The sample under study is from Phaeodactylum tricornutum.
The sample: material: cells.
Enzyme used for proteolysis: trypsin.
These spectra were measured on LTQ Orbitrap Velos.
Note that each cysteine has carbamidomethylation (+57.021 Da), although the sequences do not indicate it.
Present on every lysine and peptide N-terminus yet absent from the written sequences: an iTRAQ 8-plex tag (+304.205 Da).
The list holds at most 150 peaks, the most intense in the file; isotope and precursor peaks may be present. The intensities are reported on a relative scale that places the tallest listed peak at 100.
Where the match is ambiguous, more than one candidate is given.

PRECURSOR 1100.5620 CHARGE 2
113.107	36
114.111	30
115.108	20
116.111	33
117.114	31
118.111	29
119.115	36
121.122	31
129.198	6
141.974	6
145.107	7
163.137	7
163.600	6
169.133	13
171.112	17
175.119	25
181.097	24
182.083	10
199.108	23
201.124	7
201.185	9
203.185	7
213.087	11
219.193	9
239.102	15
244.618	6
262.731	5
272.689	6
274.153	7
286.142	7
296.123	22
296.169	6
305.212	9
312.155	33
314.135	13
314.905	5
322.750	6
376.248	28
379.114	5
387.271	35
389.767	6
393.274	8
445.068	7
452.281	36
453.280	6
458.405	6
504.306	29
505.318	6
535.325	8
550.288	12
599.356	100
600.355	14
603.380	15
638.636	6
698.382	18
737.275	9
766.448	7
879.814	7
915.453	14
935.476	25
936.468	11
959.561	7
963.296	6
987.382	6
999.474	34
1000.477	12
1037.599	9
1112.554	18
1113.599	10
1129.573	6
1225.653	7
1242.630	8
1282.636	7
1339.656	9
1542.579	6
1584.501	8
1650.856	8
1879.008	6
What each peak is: [(182.083, "y1"), (239.102, "y2"), (550.288, "y5"), (452.281, "b1"), (698.382, "b3"), (999.474, "b6"), (1112.554, "b7"), (1225.653, "b8"), (1650.856, "b12"), (935.476, "b6-CH4SO"), (305.212, "cleaved tag"), (113.107, "reporter"), (114.111, "reporter"), (115.108, "reporter"), (116.111, "reporter"), (117.114, "reporter"), (118.111, "reporter"), (119.115, "reporter"), (121.122, "reporter"), (453.280, "b1 13C"), (1000.477, "b6 13C")]
Proposed sequence: FM[+15.9949]VGEDLLNPVDPTLGY (99%)
Modifications: oxidation on M2; Formula: C93[13C]7H154N21[15N]O31S; Calculated mass: 2199.1076 Da; Explained intensity: 39%; Cleavages seen: 8 of 16; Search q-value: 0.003; Source protein: 2-hydroxyacid dehydrogenase (PHATRDRAFT_48946, B7G8Z0); Position in protein: 401-417; Species: Phaeodactylum tricornutum; Measured neutral mass: 2199.109 Da